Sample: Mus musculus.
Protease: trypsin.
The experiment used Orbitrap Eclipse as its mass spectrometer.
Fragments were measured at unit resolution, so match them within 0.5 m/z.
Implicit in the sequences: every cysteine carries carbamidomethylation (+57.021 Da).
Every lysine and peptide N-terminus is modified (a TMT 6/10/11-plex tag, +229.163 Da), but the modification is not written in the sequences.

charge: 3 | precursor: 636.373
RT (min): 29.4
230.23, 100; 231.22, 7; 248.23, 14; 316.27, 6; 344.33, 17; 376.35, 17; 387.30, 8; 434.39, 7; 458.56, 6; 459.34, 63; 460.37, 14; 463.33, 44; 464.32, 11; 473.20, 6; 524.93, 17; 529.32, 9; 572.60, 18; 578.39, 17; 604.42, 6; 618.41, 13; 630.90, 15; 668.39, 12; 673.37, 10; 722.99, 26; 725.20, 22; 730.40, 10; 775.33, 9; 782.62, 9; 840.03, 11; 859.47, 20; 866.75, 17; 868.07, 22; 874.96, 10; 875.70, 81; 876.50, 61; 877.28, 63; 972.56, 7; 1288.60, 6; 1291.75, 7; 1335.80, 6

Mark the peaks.
y1	376.35
y2	463.33
y3	578.39
y5++	524.93
y8	1335.80
y8++	668.39
y9++	725.20
y10++	782.62
b1	344.33
b2	459.34
b2++	230.23
b4	673.37
b5	730.40
b6	859.47
b7	972.56
b9++	722.99
a1	316.27
b2 iso1	460.37
y2 iso1	464.32

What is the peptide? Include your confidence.
NDITGELKDSK (confident)